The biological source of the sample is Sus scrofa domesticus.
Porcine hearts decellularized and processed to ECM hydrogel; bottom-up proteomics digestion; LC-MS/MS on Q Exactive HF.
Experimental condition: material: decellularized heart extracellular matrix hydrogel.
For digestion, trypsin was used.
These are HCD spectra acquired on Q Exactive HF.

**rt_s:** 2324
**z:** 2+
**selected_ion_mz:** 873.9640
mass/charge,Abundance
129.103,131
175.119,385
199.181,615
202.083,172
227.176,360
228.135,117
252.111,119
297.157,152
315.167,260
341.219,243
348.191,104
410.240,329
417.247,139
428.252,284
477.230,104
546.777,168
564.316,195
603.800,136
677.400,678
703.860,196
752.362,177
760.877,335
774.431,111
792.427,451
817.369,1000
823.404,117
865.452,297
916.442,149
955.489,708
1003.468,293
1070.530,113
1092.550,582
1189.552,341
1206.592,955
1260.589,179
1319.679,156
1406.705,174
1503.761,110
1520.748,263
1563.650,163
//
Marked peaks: 175.119 y1, 417.247 y3, 564.316 y4, 677.400 y5, 1092.550 y8, 546.777 y8++, 1206.592 y9, 603.800 y9++, 1319.679 y10, 1406.705 y11, 703.860 y11++, 1520.748 y12, 760.877 y12++, 227.176 b2, 341.219 b3, 428.252 b4, 1070.530 b9, 752.362 y12-NH3++, 410.240 b4-H2O, 774.431 b7-H2O, 199.181 a2, 865.452 p-NH3++, 202.083 internal-NS, 228.135 internal-IN, 252.111 internal-NH, 297.157 internal-INS-H2O, 315.167 internal-INS
ID: LINSINHYDLFIER [firm]
PTMs: none
Error: +1.9 ppm
Intensity explained: 67%
Cleavages seen: 9 of 13
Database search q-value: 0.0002
Measured neutral mass: 1745.913 Da
Stretches of unproven order: H7-D9, I12-E13
Likely also present: TSVSLAWSVPQDEGGSK, charge 2, m/z 874.43; its peaks: 348.191 y4, 477.230 y5, 817.369 y8, 916.442 y9, 1003.468 y10, 1189.552 y11, 1260.589 y12